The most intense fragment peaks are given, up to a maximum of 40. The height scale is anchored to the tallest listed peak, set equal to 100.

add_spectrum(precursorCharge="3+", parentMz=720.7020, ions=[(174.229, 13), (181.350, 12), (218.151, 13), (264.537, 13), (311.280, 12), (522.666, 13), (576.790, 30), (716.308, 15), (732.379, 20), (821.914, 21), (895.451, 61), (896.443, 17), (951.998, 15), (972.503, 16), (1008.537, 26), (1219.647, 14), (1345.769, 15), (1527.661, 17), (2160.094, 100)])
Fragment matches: y2 +AK 218.151, y8 732.379, y9 +Y 895.451, y10 +I 1008.537, y18++ 951.998, b7 716.308, b11++ 576.790, b15++ 821.914, p 2160.094
Peptide matches:
1) AGEKNSEVSLHIYDVAAGTAK | probable, 90%
Calculated monoisotopic mass: 2159.0859 Da
Bonds covered: 7 of 20
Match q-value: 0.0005
Protein: Dipeptidyl-peptidase-4 (SAMN05444388_101522, A0A1M5GQZ5)
Location: 243-263
Residues whose order the peaks leave open: A1-E3, K4-E7, V8-H11, D14-V15, A16-T19, A20-K21

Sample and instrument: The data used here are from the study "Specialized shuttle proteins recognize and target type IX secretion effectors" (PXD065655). Sampled organism(s): Flavobacterium johnsoniae. Sample conditions: strain: CJ1827 (streptomycin-resistant derivative of ATCC 17061); material: cell lysate; medium: Casitone Yeast Extract (CYE); extract: anti-GFP co-immunoprecipitation after DSSO cross-linking. Protein digestion was performed with trypsin. Analysis was carried out on Q Exactive Plus. Charge deconvolution was applied to those fragments whose charge was readable.